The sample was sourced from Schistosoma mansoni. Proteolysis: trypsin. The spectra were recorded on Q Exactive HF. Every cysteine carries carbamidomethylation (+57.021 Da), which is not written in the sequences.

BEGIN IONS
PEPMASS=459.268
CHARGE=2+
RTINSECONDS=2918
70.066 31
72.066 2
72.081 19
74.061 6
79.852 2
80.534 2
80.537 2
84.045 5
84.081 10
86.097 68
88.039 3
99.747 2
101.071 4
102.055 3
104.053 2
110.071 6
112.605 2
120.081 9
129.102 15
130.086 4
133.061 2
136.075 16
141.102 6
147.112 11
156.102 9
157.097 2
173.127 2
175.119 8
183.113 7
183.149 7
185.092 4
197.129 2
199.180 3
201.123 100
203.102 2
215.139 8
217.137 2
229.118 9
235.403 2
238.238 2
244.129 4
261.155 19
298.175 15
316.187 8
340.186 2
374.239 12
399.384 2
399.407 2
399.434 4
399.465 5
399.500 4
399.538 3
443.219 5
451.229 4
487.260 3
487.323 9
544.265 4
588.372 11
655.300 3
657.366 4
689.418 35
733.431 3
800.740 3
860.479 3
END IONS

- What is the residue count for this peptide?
  Residues: 8.

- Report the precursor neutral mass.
  Computed: 916.521 Da. Method: (m/z − 1.00728) × 2.

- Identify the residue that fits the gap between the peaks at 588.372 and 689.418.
  Taking the difference yields 101.046, in agreement with threonine (T), residue mass 101.048.

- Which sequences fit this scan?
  {"DITTLINK": "high, 99%"}

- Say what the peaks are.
  a2 at 201.123; imm. L/I at 86.097; y6 at 689.418; y2 at 261.155; int. ITT-H2O at 298.175; y1-H2O at 129.102; y3 at 374.239; y5 at 588.372; y1 at 147.112; imm. K-NH3 at 84.081; b2 at 229.118; y4 at 487.323; int. ITT at 316.187; int. IT at 215.139; imm. T at 74.061; y2-NH3 at 244.129; y1-NH3 at 130.086; int. TT-H2O at 185.092; a1 at 88.039; int. IT-H2O at 197.129; int. TT at 203.102

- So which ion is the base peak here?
  Ion a2 is the peak at m/z 201.123: the first 2 residues (DI), charge 1+, minus CO.